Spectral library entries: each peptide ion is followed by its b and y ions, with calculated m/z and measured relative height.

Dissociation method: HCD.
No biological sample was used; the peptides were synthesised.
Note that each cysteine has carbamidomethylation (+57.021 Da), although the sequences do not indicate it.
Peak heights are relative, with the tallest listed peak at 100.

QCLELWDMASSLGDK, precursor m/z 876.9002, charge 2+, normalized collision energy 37
(147.113 39) [y(1)+]
(262.140 30) [y(2)+]
(289.096 81) [b(2)+]
(319.161 98) [y(3)+]
(402.181 31) [b(3)+]
(432.245 67) [y(4)+]
(519.277 77) [y(5)+]
(531.223 20) [b(4)+]
(606.309 97) [y(6)+]
(644.307 6) [b(5)+]
(677.346 67) [y(7)+]
(808.387 73) [y(8)+]
(923.414 100) [y(9)+]
(1109.493 86) [y(10)+]
(1222.577 31) [y(11)+]
(1351.620 11) [y(12)+]
(1464.704 5) [y(13)+]

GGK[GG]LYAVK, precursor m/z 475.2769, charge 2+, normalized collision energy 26
(115.050 9) [b(2)+]
(147.113 40) [y(1)+]
(246.181 15) [y(2)+]
(317.218 19) [y(3)+]
(357.188 32) [b(3)+]
(418.255 94) [y(6)++]
(446.766 100) [y(7)++]
(470.272 21) [b(4)+]
(480.282 33) [y(4)+]
(593.366 48) [y(5)+]
(633.336 14) [b(5)+]
(704.373 13) [b(6)+]
(803.441 26) [b(7)+]
(835.504 16) [y(6)+]

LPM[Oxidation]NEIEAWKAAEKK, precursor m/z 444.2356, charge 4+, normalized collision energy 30
(211.144 2) [b(2)+]
(337.713 8) [y(6)++]
(358.180 3) [b(3)+]
(391.892 1) [y(10)+++]
(430.753 29) [y(7)++]
(466.272 57) [y(8)++]
(472.222 28) [b(4)+]
(475.287 5) [y(4)+]
(530.793 100) [y(9)++]
(546.325 21) [y(5)+]
(554.284 9) [y(14)+++]
(587.335 13) [y(10)++]
(601.265 97) [b(5)+]
(674.420 17) [y(6)+]
(714.349 7) [b(6)+]
(860.499 5) [y(7)+]
(931.536 1) [y(8)+]

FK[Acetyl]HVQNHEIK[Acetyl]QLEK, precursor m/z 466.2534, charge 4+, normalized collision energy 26
(147.113 32) [y(1)+]
(228.124 5) [b(3)++]
(259.153 4) [y(4)++]
(276.155 22) [y(2)+]
(318.181 15) [b(2)+]
(341.687 3) [b(5)++]
(344.205 11) [y(5)++]
(354.842 35) [b(8)+++]
(389.239 37) [y(3)+]
(392.537 4) [b(9)+++]
(400.747 5) [y(6)++]
(449.239 25) [b(10)+++]
(455.240 45) [b(3)+]
(467.238 39) [b(7)++]
(469.925 10) [y(11)+++]
(491.925 14) [b(11)+++]
(515.611 13) [y(12)+++]
(517.298 31) [y(4)+]
(531.759 100) [b(8)++]
(572.313 66) [y(13)+++]
(588.301 51) [b(9)++]
(590.820 10) [y(9)++]
(654.849 19) [y(10)++]
(673.354 76) [b(10)++]
(682.367 12) [b(5)+]
(687.404 50) [y(5)+]
(704.383 11) [y(11)++]
(737.383 49) [b(11)++]
(793.926 5) [b(12)++]
(796.410 5) [b(6)+]
(800.488 21) [y(6)+]
(929.530 3) [y(7)+]

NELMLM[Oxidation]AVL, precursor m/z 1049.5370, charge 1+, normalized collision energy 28
(244.093 35) [b(2)+]
(357.177 100) [b(3)+]
(449.243 19) [y(4)+]
(488.217 59) [b(4)+]
(601.301 51) [b(5)+]
(748.337 39) [b(6)+]
(819.374 59) [b(7)+]
(918.442 45) [b(8)+]

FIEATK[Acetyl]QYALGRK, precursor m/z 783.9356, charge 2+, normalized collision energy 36
(147.113 9) [y(1)+]
(261.160 75) [b(2)+]
(360.235 30) [y(3)+]
(390.202 26) [b(3)+]
(461.239 5) [b(4)+]
(473.319 31) [y(4)+]
(503.296 7) [y(8)++]
(544.357 42) [y(5)+]
(553.819 5) [y(9)++]
(589.338 6) [y(10)++]
(653.859 8) [y(11)++]
(707.420 67) [y(6)+]
(835.478 77) [y(7)+]
(1005.584 55) [y(8)+]
(1106.632 63) [y(9)+]
(1177.669 75) [y(10)+]
(1306.711 100) [y(11)+]